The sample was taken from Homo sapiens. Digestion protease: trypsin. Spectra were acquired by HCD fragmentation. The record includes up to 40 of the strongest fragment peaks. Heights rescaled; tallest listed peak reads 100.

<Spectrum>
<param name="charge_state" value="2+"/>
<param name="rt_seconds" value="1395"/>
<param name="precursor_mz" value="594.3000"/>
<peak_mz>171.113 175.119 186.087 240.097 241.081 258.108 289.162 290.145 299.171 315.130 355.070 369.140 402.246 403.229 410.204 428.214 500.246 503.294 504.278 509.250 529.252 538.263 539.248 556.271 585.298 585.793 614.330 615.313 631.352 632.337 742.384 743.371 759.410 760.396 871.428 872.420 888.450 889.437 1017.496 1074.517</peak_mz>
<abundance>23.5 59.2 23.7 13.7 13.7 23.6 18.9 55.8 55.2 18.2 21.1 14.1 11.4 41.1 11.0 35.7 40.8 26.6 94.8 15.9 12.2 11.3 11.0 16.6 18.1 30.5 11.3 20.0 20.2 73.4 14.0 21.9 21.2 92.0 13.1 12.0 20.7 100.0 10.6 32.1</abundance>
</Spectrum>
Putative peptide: LGQEQQTLN(+0.98)R (85%); anything else (15%)
PTMs: deamidation on N9 | Elemental formula: C48H82N16O19 | Error: -7.4 ppm | Share of listed intensity explained: 85% | Protein: Cingulin (CGN, Q9P2M7) | Position in protein: 812-821 | Protein's organism: Homo sapiens | Measured neutral mass: 1186.585 Da
Peak assignments:
889.437 y7
504.278 y4
760.396 y6
632.337 y5
175.119 y1
290.145 y2
299.171 b3
403.229 y3
500.246 y8-H2O++
428.214 b4
1074.517 y9
585.793 precursor-NH3++
186.087 internal GQ
258.108 internal QE
171.113 b2
743.371 y6-NH3
615.313 y5-NH3
315.130 internal GQE
585.298 precursor-H2O++
556.271 b5
509.250 y8++
742.384 y6-H2O
240.097 internal QE-H2O
871.428 y7-H2O
529.252 y9-NH3++
538.263 b5-H2O
614.330 y5-H2O
539.248 b5-NH3
410.204 b4-H2O
1017.496 y8